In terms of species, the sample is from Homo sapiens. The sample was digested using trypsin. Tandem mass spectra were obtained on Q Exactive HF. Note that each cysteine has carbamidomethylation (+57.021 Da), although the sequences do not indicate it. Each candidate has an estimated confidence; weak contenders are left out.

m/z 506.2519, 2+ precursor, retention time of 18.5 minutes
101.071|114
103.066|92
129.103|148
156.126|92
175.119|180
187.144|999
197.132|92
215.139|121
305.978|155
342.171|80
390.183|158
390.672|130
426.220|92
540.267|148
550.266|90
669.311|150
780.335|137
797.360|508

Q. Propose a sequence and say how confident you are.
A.
1. TLQENNHR (99%)

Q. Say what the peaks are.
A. imm Q = 101.071, y1 = 175.119, a2 = 187.144, b2-H2O = 197.132, b2 = 215.139, y6-H2O²⁺ = 390.183, y6-NH3²⁺ = 390.672, y3 = 426.220, y4 = 540.267, y5 = 669.311, y6-NH3 = 780.335, y6 = 797.360

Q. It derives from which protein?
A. Thyroid receptor-interacting protein 11 (TRIP11, Q15643), residues 1365 to 1372.

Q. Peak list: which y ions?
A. y1, y3, y4, y5 and y6.